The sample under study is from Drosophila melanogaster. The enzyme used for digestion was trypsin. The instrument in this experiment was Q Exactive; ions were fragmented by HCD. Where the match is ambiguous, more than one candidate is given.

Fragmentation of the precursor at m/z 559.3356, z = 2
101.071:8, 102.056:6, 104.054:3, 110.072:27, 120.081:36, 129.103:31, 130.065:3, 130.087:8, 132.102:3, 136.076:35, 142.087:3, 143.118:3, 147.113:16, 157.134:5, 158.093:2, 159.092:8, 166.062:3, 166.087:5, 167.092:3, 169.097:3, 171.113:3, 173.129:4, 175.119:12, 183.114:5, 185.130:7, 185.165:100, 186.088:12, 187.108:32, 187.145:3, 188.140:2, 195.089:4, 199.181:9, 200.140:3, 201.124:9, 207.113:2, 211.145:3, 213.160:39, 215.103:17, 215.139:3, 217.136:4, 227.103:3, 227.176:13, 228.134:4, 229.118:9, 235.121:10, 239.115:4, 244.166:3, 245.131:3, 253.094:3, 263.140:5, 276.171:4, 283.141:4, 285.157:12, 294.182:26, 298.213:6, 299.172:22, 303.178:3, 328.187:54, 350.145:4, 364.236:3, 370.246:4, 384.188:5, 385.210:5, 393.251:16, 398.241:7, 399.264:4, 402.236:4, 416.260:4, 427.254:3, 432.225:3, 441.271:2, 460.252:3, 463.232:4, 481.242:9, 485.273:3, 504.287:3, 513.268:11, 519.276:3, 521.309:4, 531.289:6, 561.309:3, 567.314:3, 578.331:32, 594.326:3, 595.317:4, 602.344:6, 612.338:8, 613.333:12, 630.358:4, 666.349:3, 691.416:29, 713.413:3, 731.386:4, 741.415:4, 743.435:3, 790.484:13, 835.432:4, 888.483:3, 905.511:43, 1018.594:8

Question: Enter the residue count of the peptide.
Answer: 10 residues long.

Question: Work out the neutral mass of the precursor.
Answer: Multiplying (m/z − 1.00728) by 2 gives a neutral mass of 1116.657 Da.

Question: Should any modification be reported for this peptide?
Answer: No modification to report.

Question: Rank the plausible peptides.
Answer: VLDVLGQVFK
Estimated confidence: 99%

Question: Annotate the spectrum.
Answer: a2 (185.17), b3 (328.19), y8 (905.51), b2 (213.16), immonium F (120.08), y5 (578.33), internal DV-CO (187.11), y1-H2O (129.10), y6 (691.42), y2 (294.18), internal LGQ (299.17), internal DV (215.10), y1 (147.11), y3 (393.25), y7 (790.48), internal GQV (285.16), internal GQ (186.09), internal LD-CO (201.12), internal LD (229.12), y9 (1018.59), y1-NH3 (130.09), immonium Q (101.07), internal VLGQ (398.24), internal DVLG (385.21), a4 (399.26), y2-H2O (276.17), internal QV (228.13), y4 (521.31), internal QV-CO (200.14), b4 (427.25), internal LG (171.11), internal LG-CO (143.12), y8-NH3 (888.48), internal GQVF (432.23), y4-NH3 (504.29), y5-NH3 (561.31), internal GQ-CO (158.09), internal LDVL (441.27)

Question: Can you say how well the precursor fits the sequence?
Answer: Theory gives m/z 559.3344; the error is then +2.1 ppm.

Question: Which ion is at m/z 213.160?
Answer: The m/z 213.160 peak is b2, meaning the first 2 residues (VL), charge 1+.

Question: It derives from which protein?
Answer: Nuclear pore complex protein Nup133 (Nup133, Q9VCW3), residues 779 to 788.